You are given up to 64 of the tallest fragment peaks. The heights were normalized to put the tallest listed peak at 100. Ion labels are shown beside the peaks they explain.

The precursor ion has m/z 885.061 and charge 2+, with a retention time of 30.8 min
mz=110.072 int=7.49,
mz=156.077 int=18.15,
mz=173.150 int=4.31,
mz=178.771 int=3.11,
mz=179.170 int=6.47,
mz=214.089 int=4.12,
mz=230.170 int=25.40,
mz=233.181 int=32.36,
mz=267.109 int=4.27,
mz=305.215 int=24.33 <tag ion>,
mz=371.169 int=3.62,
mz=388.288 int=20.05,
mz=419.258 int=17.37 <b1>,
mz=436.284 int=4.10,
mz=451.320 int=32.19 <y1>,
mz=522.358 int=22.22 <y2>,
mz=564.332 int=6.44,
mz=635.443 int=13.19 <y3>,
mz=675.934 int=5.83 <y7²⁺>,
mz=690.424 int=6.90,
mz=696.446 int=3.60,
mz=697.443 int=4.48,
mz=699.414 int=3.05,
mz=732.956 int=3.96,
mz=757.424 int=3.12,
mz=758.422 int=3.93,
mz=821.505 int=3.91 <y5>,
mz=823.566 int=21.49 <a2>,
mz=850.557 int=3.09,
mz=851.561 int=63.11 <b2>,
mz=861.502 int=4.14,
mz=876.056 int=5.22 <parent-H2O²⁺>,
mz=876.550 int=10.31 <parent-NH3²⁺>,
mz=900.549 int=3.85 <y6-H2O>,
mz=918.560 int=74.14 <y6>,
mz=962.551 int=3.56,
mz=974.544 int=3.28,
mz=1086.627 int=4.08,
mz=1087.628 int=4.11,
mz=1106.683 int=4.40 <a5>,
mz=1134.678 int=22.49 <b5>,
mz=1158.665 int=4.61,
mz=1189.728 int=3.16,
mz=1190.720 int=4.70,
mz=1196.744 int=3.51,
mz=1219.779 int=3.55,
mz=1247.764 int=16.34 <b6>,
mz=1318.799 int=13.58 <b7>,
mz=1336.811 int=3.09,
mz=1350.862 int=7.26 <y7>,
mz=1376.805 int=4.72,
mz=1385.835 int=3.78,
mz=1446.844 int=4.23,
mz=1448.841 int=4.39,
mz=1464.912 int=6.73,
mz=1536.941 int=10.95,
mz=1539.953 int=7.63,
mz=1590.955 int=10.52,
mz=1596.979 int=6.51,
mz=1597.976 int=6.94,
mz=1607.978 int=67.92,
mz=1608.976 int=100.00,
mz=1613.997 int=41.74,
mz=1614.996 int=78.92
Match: (tmtpro)-NK(tmtpro)PGEIAK(tmtpro)
Confidence: near certain, 99%
Elemental formula: C61[13C]21H140N14[15N]6O21
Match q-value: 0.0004
Protein's organism: Homo sapiens
Stretches of unproven order: G4-E5

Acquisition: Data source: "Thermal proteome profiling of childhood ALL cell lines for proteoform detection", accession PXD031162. The sample originates from Homo sapiens. Cells heated 3 min at 8 temperatures (41–63 °C), freeze-thaw lysis, soluble fraction digested with Lys-C/trypsin, TMTpro 16-plex labeled (two cell lines per set), HiRIEF fractionation (pI 3-10), nanoLC C18 on Q Exactive HF, DDA top5 HCD. Recorded for this sample: material: cells; health: childhood B cell precursor acute lymphoblastic leukemia; extract: soluble protein after heat treatment; fraction: 55. The proteins were cleaved with trypsin. Instrument: Q Exactive HF, HCD.